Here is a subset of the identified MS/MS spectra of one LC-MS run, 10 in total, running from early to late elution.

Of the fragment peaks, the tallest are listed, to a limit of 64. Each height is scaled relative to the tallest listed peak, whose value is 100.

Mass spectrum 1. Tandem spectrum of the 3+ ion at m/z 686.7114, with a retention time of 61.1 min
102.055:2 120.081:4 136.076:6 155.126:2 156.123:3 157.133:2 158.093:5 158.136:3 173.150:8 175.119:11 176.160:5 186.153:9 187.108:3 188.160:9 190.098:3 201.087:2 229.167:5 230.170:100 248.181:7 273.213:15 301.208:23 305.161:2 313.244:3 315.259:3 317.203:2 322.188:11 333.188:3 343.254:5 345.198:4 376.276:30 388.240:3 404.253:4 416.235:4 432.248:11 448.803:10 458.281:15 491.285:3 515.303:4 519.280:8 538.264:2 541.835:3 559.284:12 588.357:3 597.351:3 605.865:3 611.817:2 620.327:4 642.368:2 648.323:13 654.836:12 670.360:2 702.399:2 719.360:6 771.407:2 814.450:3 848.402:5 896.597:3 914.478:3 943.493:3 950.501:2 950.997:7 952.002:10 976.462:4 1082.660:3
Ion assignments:
y1	376.28
y3	896.60
y3^2	448.80
y5	1082.66
y5^2	541.84
y6^2	605.87
b1	301.21
b2	432.25
b3	519.28
b4	648.32
b5	719.36
b6	848.40
b7	976.46
y6-NH3^2	597.35
a1	273.21
a2	404.25
a3	491.29
a4	620.33
Imm-E	102.06
Imm-Y	136.08
intact tag	230.17
Hits:
1. [+229.1629]-AMSEAEQGEYK[+229.1629]K[+229.1629] (confidence 99%)

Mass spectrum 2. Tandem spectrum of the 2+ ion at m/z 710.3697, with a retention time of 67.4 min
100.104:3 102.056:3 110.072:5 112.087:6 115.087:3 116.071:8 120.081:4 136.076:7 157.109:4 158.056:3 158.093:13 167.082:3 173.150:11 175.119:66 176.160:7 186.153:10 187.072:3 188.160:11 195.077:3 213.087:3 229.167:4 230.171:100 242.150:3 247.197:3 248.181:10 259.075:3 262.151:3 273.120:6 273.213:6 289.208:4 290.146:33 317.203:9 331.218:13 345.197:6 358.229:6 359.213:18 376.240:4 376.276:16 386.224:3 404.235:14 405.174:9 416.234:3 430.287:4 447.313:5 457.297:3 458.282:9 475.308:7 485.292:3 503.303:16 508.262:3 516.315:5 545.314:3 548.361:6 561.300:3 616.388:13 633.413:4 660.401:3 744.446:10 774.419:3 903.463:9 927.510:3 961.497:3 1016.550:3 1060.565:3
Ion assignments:
y1	175.12
y2	290.15
y3	405.17
b1	317.20
b2	404.24
b3	503.30
b4	616.39
b5	744.45
y1-H2O	157.11
y1-NH3	158.09
y2-NH3	273.12
b2-H2O	386.22
b3-H2O	485.29
a1	289.21
a2	376.24
a3	475.31
Imm-R-NH3	112.09
intact tag	230.17
Hits:
1. [+229.1629]-SSVLQVGDDDR (confidence 99%)
Probable co-eluting peptide: [+229.1629]-EVSTAGEIVER [z=2] - b2 458.28, y4 516.32, b3 545.31, b6 774.42, b7 903.46, y9 961.50, b8 1016.55, y10 1060.57

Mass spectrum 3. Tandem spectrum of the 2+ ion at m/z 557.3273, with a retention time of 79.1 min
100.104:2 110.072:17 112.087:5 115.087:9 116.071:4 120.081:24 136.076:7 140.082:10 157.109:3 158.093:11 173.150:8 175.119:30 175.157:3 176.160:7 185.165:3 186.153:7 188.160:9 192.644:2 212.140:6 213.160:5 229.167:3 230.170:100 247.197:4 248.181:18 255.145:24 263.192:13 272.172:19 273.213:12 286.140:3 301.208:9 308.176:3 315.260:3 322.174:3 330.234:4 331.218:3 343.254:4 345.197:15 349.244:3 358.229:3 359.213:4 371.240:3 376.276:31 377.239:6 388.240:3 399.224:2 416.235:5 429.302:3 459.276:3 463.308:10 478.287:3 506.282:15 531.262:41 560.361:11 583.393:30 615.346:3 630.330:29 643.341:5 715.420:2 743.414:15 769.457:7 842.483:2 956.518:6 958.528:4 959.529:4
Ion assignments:
y1	175.12
y2	272.17
y3	371.24
y5	583.39
y7	769.46
b1	345.20
b2	416.24
b3	531.26
b4	630.33
b5	743.41
b6	842.48
y1-H2O	157.11
y1-NH3	158.09
y2-NH3	255.15
a2	388.24
a5	715.42
int. ADV	286.14
int. ADVL	399.22
Imm-R-NH3	112.09
intact tag	230.17
Hits:
1. [+229.1629]-DADVLVPR (confidence 99%)

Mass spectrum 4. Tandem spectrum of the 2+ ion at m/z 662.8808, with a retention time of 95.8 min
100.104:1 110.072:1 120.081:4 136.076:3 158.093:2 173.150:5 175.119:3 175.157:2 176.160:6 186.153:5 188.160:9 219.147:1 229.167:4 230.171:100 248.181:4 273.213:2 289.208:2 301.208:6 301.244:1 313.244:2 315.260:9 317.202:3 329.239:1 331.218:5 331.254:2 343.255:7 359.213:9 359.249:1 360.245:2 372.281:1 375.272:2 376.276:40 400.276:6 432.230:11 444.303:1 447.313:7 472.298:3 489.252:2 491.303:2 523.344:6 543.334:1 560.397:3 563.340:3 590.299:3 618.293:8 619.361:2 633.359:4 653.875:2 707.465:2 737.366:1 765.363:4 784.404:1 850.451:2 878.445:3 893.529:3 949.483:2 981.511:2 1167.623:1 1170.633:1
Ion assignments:
y1	376.28
y2	447.31
y3	560.40
y4	707.47
y6	893.53
b1	317.20
b2	432.23
b3	489.25
b4	618.29
b5	765.36
b6	878.45
b7	949.48
y1-NH3	359.25
a1	289.21
a4	590.30
a5	737.37
a6	850.45
parent-H2O^2	653.88
Imm-F	120.08
intact tag	230.17
Hits:
1. [+229.1629]-SDGEFLAK[+229.1629] (confidence 99%)

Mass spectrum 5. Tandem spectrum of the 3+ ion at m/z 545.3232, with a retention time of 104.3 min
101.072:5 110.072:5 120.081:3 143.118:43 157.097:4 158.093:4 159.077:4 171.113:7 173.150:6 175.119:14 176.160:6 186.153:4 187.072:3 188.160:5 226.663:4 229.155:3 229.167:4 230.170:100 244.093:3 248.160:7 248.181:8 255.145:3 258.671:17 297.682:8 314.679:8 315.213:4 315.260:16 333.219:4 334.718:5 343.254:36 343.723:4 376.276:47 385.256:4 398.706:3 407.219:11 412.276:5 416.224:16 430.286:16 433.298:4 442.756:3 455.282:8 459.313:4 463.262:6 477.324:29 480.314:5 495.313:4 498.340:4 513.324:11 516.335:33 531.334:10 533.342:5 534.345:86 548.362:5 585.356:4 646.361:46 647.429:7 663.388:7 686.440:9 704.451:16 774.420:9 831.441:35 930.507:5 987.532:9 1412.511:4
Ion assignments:
y1	376.28
y2	477.32
y3	534.35
y4	647.43
y5	704.45
b1	343.25
b2	430.29
b3	531.33
b4	646.36
b5	774.42
b6	831.44
b7	930.51
b8	987.53
y2-H2O	459.31
y3-H2O	516.34
y3-H2O^2	258.67
y4-H2O^2	315.21
y5-H2O	686.44
y5-H2O^2	343.72
b2-H2O	412.28
b3-H2O	513.32
a1	315.26
int. GI-CO	143.12
int. GV	157.10
int. GT	159.08
int. GI	171.11
int. DQ	244.09
Imm-Q	101.07
intact tag	230.17
Hits:
1. [+229.1629]-ISTDQGVGIGTK[+229.1629] (confidence 99%)

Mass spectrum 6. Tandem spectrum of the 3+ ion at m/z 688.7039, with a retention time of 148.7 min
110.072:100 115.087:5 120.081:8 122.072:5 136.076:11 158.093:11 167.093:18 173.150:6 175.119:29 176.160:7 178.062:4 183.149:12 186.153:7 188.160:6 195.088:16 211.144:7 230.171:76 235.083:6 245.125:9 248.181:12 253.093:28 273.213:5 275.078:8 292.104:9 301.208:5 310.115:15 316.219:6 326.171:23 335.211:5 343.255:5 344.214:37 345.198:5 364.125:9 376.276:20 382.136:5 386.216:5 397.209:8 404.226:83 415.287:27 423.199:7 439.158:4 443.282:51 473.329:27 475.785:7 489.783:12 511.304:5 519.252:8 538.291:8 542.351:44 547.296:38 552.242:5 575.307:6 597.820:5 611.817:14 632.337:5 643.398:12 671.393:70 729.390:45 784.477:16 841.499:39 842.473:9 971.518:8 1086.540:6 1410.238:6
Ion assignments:
y1	175.12
y4	404.23
y5	519.25
y6	632.34
y7	729.39
y8	842.47
y9	971.52
y10	1086.54
b1	344.21
b2	443.28
b3	542.35
b4	671.39
b5	784.48
b6	841.50
b7^2	489.78
b8^2	547.30
b9^2	611.82
y1-NH3	158.09
y2-NH3	245.13
y4-H2O	386.22
b8-H2O^2	538.29
a1	316.22
a2	415.29
a4	643.40
int. GH-CO	167.09
int. LP-CO	183.15
int. GH	195.09
int. LP	211.14
int. HD	253.09
int. GHD	310.12
int. PLD	326.17
int. HDE-H2O	364.13
int. HDE	382.14
int. PLDA	397.21
int. LGHD	423.20
int. GHDE	439.16
Imm-H	110.07
intact tag	230.17
Hits:
1. [+229.1629]-NVVELGHDELPLDAASR (confidence 99%)

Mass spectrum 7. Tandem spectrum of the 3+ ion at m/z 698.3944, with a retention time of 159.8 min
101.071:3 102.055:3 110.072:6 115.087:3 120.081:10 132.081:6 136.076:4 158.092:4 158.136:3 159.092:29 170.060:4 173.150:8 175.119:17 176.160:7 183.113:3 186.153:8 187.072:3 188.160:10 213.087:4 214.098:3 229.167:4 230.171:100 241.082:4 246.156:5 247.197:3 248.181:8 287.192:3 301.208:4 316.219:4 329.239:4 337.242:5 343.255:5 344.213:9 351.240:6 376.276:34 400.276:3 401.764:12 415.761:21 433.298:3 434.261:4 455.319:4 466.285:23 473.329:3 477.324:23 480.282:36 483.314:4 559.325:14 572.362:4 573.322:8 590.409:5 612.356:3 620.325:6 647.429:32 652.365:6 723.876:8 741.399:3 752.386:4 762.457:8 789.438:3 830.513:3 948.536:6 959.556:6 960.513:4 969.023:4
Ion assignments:
y1	376.28
y2	477.32
y3	590.41
y4	647.43
y5	762.46
y6	948.54
b1	344.21
b2^2	351.24
b3	830.51
b3^2	415.76
b4	959.56
b4^2	480.28
b5^2	573.32
b7^2	723.88
b8^2	752.39
y3-NH3^2	287.19
a1	316.22
Imm-E	102.06
Imm-W	159.09
intact tag	230.17
Hits:
1. [+229.1629]-NK[+229.1629]EEWWDGLTK[+229.1629] (confidence 99%)

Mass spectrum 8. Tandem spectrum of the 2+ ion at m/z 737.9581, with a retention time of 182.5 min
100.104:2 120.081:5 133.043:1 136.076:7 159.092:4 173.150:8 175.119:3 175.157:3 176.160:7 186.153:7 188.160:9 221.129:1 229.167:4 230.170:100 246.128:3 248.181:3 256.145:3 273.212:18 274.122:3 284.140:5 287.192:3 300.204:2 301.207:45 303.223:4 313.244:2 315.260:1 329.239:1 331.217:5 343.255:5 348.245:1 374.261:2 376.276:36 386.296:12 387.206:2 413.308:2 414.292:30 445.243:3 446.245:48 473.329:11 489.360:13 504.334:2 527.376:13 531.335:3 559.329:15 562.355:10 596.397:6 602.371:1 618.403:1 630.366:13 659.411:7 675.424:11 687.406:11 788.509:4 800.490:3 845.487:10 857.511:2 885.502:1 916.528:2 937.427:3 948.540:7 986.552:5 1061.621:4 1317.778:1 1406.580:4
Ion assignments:
y1	376.28
y2	489.36
y3	618.40
y4	675.42
y5	788.51
y6	948.54
y7	1061.62
b1	301.21
b2	414.29
b3	527.38
b4	687.41
b5	800.49
b6	857.51
b7	986.55
a1	273.21
a2	386.30
a4	659.41
int. ILC[+57.0215]	387.21
Imm-C(cam)	133.04
intact tag	230.17
Hits:
1. [+229.1629]-AILC[+57.0215]IGELK[+229.1629] (confidence 99%)
Probable co-eluting peptide: [+229.1629]-TDLAPWWK[+229.1629] [z=2] - b2 446.25, b3 559.33, y2 562.36, b4 630.37, y4 845.49, y5 916.53

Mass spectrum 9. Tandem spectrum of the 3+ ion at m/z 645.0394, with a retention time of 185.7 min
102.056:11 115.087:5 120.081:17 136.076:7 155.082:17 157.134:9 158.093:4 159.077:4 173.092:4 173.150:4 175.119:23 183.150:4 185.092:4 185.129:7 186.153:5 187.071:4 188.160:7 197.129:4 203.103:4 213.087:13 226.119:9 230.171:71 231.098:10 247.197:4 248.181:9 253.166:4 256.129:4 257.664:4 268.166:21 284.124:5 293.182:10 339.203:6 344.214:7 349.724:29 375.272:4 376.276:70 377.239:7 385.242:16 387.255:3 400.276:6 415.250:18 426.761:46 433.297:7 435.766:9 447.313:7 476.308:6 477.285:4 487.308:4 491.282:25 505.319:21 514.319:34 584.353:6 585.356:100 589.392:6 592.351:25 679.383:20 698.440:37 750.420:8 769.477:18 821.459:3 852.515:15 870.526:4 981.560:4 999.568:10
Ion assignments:
y1	376.28
y2	505.32
y2^2	253.17
y3	592.35
y4	679.38
y5	750.42
y6	821.46
b1	344.21
b2	415.25
b3	514.32
b4	585.36
b5	698.44
b6	769.48
b7	870.53
b8	999.57
y2-H2O	487.31
b7-H2O	852.52
b8-H2O	981.56
a2	387.26
int. AT-H2O	155.08
int. AL-CO	157.13
int. AS	159.08
int. AT	173.09
int. AL	185.13
int. TE-CO	203.10
int. TE-H2O	213.09
int. TE	231.10
Imm-E	102.06
intact tag	230.17
Hits:
1. [+229.1629]-NAVALATELAASSEK[+229.1629] (confidence 99%)

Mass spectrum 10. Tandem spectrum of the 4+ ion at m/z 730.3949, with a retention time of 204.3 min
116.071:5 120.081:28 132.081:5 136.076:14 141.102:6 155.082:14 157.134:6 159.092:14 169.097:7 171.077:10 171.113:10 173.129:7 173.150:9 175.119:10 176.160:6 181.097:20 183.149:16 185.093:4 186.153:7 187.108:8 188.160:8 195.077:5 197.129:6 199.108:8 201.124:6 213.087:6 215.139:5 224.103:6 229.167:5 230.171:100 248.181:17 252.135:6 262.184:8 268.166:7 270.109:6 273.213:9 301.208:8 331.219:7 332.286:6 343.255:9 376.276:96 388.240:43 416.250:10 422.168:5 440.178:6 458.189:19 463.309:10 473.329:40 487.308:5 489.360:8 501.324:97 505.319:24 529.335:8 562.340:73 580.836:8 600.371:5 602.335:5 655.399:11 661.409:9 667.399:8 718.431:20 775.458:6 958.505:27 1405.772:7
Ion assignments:
y1	376.28
y2	505.32
y3	562.34
y4	661.41
y5	718.43
b1	331.22
b2	388.24
b3	501.32
b5	655.40
b8	958.51
y2-H2O	487.31
a3	473.33
int. PG	155.08
int. GI	171.11
int. SL-CO	173.13
int. PT-H2O	181.10
int. DP-CO	185.09
int. LT-H2O	197.13
int. PT	199.11
int. SL	201.12
int. DP	213.09
int. LT	215.14
int. GIP	268.17
int. PGSTD	458.19
Imm-W	159.09
intact tag	230.17
Hits:
1. [+229.1629]-TGIPGSTDPTAGSTGWALTSLGVGEK[+229.1629] (confidence 90%)

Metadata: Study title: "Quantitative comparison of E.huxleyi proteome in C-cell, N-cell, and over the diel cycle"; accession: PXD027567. Sample organism: Emiliania huxleyi. The proteins underwent trypsin digestion. These are HCD spectra acquired on Q Exactive HF.